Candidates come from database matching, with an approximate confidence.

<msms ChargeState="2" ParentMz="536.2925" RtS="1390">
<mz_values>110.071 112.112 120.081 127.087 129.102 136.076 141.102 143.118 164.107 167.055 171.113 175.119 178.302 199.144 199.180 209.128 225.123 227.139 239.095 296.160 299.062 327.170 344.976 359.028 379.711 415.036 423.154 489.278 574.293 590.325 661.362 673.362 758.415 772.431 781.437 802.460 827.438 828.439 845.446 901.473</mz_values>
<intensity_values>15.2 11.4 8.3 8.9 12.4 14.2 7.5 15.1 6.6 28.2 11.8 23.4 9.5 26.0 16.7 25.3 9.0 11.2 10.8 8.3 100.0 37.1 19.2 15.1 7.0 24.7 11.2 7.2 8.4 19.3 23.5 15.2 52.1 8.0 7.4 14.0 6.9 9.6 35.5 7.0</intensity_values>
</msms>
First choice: GLEVVQEAAR (90%)
Modifications: none | Error: -1.5 ppm | Cleavages seen: 5 of 9 | Organism: Scylla paramamosain | Residues the ladder does not order: G1-L2, Q6-A9
Peak assignments:
175.12  y1
673.36  y6
143.12  a2
171.11  b2
574.29  y5
772.43  y7
901.47  y8

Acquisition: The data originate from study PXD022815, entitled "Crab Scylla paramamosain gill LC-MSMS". The material is from Scylla paramamosain. Digested with trypsin. Fragmentation: HCD; instrument: Orbitrap Fusion Lumos.